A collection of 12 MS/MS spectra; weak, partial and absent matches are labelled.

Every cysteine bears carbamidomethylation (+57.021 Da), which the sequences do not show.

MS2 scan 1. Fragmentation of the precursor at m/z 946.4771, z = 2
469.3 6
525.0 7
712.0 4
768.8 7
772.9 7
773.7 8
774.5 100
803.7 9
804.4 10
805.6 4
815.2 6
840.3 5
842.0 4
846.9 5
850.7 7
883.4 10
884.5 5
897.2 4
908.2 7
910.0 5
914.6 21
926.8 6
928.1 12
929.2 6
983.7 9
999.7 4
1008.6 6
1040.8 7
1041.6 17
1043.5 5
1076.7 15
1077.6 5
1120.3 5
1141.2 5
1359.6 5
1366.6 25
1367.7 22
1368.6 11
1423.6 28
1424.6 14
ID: LNKLPAAACGDM[Oxidation]VMASVK (confidence 35%) or LNKLPAAACGDMVM[Oxidation]ASVK (confidence 20%)
Localization is not certain.
Assignments (best match): 1423.6 y14; 768.8 y15(2+); 469.3 b4; 1424.6 y14+i

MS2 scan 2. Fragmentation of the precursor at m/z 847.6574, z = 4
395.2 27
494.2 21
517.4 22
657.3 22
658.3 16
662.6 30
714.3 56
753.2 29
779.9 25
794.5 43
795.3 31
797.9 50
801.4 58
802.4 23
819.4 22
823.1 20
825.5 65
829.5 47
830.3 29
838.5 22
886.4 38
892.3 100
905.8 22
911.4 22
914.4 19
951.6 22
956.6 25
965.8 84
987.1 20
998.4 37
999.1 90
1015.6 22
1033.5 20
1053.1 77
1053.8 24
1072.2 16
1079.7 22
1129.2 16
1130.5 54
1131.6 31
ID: LHTHMATLQPEEGAAGGAEAGQSQTLSGYVYGR (confidence 99%)
Modifications: none | Monoisotopic mass: 3386.5950 Da | Matched intensity: 60% | Protein's organism: Chlamydomonas reinhardtii
Assignments: 395.2 y3; 494.2 y4; 657.3 y5; 714.3 y6; 801.4 y7; 914.4 y8; 1033.5 b9; 517.4 b9(2+); 1130.5 b10; 794.5 b15(2+); 823.1 b16(2+); 951.6 b19(2+); 987.1 b20(2+); 1079.7 b22(2+); 825.5 b25(3+); 892.3 b27(3+); 911.4 b28(3+); 965.8 b29(3+); 1053.1 b31(3+); 1015.6 y9 or b21(2+); 802.4 y7+i; 1131.6 b10+i

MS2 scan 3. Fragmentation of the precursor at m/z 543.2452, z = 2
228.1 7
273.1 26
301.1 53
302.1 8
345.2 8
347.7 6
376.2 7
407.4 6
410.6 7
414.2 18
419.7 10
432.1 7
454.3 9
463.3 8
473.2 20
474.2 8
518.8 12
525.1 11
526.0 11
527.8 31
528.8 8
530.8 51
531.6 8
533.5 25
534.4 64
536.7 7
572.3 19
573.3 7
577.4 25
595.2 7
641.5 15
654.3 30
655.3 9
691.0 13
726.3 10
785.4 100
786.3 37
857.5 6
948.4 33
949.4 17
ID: HYMGTYTGR (confidence 90%)
Modifications: none | Monoisotopic mass: 1084.4760 Da | Matched intensity: 55% | Protein's organism: Chlamydomonas reinhardtii
Assignments: 654.3 y6; 785.4 y7; 948.4 y8; 301.1 b2; 432.1 b3; 414.2 b3-18; 572.3 b5-18; 273.1 a2; 534.4 prec-18(2+); 573.3 b5-18+i; 655.3 y6+i; 786.3 y7+i; 949.4 y8+i

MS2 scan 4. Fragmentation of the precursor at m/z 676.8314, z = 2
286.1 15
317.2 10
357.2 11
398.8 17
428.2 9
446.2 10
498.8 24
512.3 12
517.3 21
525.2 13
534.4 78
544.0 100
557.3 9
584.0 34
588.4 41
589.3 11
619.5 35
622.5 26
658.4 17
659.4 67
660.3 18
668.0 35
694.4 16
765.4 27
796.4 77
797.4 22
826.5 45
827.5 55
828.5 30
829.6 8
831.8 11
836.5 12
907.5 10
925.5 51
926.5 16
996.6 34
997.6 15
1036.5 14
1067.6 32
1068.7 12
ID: DAVAAEHAAAEAAR (confidence 99%)
Modifications: none | Monoisotopic mass: 1351.6480 Da | Matched intensity: 71% | Protein's organism: Chlamydomonas reinhardtii
Assignments: 317.2 y3; 446.2 y4; 517.3 y5; 588.4 y6; 659.4 y7; 796.4 y8; 398.8 y8(2+); 925.5 y9; 996.6 y10; 498.8 y10(2+); 1067.6 y11; 534.4 y11(2+); 584.0 y12(2+); 619.5 y13(2+); 286.1 b3; 357.2 b4; 428.2 b5; 557.3 b6; 694.4 b7; 765.4 b8; 836.5 b9; 907.5 b10; 1036.5 b11; 668.0 prec-18(2+); 589.3 y6+i; 660.3 y7+i; 797.4 y8+i; 926.5 y9+i; 997.6 y10+i; 1068.7 y11+i

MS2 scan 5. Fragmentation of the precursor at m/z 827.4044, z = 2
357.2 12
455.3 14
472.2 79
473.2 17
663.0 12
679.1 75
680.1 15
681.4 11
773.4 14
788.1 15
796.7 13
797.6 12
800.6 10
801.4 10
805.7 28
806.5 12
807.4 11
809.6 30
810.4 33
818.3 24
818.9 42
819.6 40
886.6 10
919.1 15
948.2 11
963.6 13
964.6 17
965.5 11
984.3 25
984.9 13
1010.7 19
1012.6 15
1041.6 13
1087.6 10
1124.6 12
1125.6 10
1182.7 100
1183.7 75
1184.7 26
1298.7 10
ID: RAEDAAAATVMGTFSR (confidence 90%)
Modifications: none | Monoisotopic mass: 1652.7941 Da | Matched intensity: 37% | Protein's organism: Chlamydomonas reinhardtii
Assignments: 1182.7 y12; 357.2 b3; 472.2 b4; 1087.6 b11; 455.3 b4-17; 818.9 prec-18(2+); 473.2 b4+i; 1183.7 y12+i

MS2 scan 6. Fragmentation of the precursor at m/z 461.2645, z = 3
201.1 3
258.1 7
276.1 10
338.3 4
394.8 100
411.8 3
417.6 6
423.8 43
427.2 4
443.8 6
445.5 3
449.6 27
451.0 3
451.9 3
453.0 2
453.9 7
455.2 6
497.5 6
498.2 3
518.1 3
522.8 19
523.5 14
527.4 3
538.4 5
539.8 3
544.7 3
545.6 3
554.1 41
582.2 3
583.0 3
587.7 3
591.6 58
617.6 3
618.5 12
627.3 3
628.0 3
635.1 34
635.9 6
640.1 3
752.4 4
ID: ISHGSLILREEK (confidence 98%)
Modifications: none | Monoisotopic mass: 1380.7725 Da | Matched intensity: 49% | Protein's organism: Chlamydomonas reinhardtii
Assignments: 276.1 y2; 451.0 y7(2+); 522.8 y9(2+); 591.6 y10(2+); 635.1 y11(2+); 423.8 y11(3+); 201.1 b2; 338.3 b3; 554.1 b10(2+); 618.5 b11(2+); 258.1 y2-18

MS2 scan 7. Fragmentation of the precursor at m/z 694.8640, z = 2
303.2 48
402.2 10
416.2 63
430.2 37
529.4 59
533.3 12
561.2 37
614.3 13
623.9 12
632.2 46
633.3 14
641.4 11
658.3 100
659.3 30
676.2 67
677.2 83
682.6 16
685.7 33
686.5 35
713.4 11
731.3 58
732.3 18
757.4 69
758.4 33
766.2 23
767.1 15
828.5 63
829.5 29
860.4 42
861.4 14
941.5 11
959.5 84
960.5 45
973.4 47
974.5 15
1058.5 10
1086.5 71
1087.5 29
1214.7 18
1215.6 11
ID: GASDVMAVELLQR (confidence 99%)
Modifications: none | Monoisotopic mass: 1387.7129 Da | Matched intensity: 83%
Assignments: 303.2 y2; 416.2 y3; 529.4 y4; 658.3 y5; 757.4 y6; 828.5 y7; 959.5 y8; 1058.5 y9; 430.2 b5; 561.2 b6; 632.2 b7; 731.3 b8; 860.4 b9; 973.4 b10; 1086.5 b11; 1214.7 b12; 641.4 y5-17; 941.5 y8-18; 614.3 b7-18; 713.4 b8-18; 402.2 a5; 533.3 a6; 685.7 prec-18(2+); 633.3 b7+i; 659.3 y5+i; 732.3 b8+i; 758.4 y6+i; 829.5 y7+i; 861.4 b9+i; 960.5 y8+i; 974.5 b10+i; 1087.5 b11+i; 1215.6 b12+i

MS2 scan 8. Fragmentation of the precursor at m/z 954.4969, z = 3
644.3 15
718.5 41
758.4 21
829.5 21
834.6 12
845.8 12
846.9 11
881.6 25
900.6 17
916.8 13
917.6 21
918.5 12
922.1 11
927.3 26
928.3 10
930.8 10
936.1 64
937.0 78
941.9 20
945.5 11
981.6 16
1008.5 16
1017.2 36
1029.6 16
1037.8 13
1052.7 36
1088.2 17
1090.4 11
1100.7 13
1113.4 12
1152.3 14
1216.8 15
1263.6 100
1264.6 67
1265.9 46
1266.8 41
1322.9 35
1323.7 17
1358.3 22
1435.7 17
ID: GRPITPEQAAEANAAAAAAAEAAAQEVLAK (confidence 90%)
Modifications: none | Monoisotopic mass: 2860.4679 Da | Matched intensity: 37% | Protein's organism: Chlamydomonas reinhardtii
Assignments: 758.4 y7; 829.5 y8; 900.6 y9; 1029.6 y10; 1100.7 y11; 845.8 b18(2+); 881.6 b19(2+); 916.8 b20(2+); 981.6 b21(2+); 1017.2 b22(2+); 1052.7 b23(2+); 1088.2 b24(2+); 1152.3 b25(2+); 1216.8 b26(2+); 1265.9 b27(2+); 1322.9 b28(2+); 1358.3 b29(2+)

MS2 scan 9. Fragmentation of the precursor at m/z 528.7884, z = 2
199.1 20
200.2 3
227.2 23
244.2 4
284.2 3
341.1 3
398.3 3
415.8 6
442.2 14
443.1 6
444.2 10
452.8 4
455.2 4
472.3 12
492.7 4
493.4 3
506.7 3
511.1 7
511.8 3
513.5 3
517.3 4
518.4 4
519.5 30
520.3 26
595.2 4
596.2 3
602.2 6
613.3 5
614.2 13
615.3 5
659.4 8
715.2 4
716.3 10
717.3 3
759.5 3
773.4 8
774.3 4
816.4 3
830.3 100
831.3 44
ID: LLGGGGGTPAEK (confidence 99%)
Modifications: none | Monoisotopic mass: 1055.5611 Da | Matched intensity: 72% | Protein's organism: Chlamydomonas reinhardtii
Assignments: 444.2 y4; 602.2 y6; 659.4 y7; 716.3 y8; 773.4 y9; 830.3 y10; 415.8 y10(2+); 472.3 y11(2+); 227.2 b2; 284.2 b3; 341.1 b4; 398.3 b5; 455.2 b6; 613.3 b8; 595.2 b8-18; 199.1 a2; 519.5 prec-18(2+); 717.3 y8+i; 774.3 y9+i; 831.3 y10+i

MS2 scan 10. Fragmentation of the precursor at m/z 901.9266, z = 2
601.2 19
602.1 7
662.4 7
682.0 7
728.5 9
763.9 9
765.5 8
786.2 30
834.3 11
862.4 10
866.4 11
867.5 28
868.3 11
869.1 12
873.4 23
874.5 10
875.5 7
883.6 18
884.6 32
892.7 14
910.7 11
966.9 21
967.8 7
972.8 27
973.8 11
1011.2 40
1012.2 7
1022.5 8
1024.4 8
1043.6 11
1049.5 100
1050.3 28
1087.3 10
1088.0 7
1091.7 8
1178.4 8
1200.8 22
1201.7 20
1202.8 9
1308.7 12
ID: YLAFGCADGSVGLMDVK (confidence 90%)
Modifications: only the fixed ones | Monoisotopic mass: 1801.8379 Da | Matched intensity: 9% | Protein's organism: Chlamydomonas reinhardtii
Assignments: 662.4 y6; 1091.7 y11; 1308.7 y13; 728.5 y14(2+); 763.9 y15(2+); 765.5 b7-18; 1024.4 b10-18

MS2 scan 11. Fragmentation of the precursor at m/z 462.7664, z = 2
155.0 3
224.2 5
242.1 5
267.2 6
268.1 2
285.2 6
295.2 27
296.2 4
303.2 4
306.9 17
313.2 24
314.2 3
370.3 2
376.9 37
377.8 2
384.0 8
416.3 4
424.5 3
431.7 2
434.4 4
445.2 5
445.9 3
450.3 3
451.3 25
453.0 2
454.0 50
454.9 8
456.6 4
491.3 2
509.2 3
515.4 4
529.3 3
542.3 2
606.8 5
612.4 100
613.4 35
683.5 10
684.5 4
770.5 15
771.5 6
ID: GPSAPVLQR (confidence 99%)
Modifications: none | Monoisotopic mass: 923.5189 Da | Matched intensity: 79% | Protein's organism: Chlamydomonas reinhardtii
Assignments: 303.2 y2; 416.3 y3; 515.4 y4; 612.4 y5; 306.9 y5(2+); 683.5 y6; 770.5 y7; 434.4 y8(2+); 155.0 b2; 242.1 b3; 313.2 b4; 509.2 b6; 376.9 y7-18(2+); 224.2 b3-18; 295.2 b4-18; 491.3 b6-18; 454.0 prec-18(2+); 613.4 y5+i; 684.5 y6+i; 771.5 y7+i

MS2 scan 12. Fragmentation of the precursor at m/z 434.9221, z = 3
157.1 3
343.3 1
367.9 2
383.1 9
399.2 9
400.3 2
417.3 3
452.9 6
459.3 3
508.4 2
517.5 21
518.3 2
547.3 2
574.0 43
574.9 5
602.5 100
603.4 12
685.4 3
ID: VGIEAVFKNGLR (confidence 99%)
Modifications: none | Monoisotopic mass: 1301.7456 Da | Matched intensity: 86% | Protein's organism: Chlamydomonas reinhardtii
Assignments: 459.3 y4; 417.3 y7(2+); 452.9 y8(2+); 517.5 y9(2+); 574.0 y10(2+); 383.1 y10(3+); 602.5 y11(2+); 399.2 b4; 400.3 b4+i

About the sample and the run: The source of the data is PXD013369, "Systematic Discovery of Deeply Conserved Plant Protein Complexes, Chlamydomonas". Source species: Chlamydomonas reinhardtii. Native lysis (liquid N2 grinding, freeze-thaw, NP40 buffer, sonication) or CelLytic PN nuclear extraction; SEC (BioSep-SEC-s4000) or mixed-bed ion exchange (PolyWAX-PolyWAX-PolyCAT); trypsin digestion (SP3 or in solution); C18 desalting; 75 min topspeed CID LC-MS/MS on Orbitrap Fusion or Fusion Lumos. Digestion of the proteins employed trypsin. MS2 resolution: low (0.5 m/z tolerance).